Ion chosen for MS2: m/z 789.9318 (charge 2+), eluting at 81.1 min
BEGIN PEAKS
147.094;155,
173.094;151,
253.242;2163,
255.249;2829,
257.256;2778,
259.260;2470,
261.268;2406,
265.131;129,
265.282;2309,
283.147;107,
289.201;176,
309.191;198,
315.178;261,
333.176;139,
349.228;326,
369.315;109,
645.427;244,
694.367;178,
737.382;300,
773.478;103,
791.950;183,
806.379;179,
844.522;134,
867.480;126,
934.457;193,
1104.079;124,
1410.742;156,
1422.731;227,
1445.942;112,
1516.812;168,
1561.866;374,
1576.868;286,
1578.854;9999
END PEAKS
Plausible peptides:
1) [TMTpro]-QVIQATAEQMR [90%]
PTMs: a TMTpro tag on the N-terminus
Elemental formula: C60[13C]7H116N18[15N]2O21S
Calculated monoisotopic mass: 1577.8520 Da
Mass error: -1.9 ppm
Matched intensity: 36%
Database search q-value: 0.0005
Neutral mass: 1577.849 Da
Order taken from the database: Q1-I3, T6-R11
Peak annotations: 1578.85 -> p, 645.43 -> b_3, 934.46 -> y_8, 806.38 -> y_7, 844.52 -> b_5, 773.48 -> b_4

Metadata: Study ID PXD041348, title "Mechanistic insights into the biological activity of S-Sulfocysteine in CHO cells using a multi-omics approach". The analysed material came from Cricetulus griseus. The sample: run type: fraction series; strain: CHO-K1 GS; material: cells; extract: tryptic peptides, high pH reversed-phase fraction; fraction: fraction 3. Proteins were digested with trypsin. Acquired on timsTOF Pro.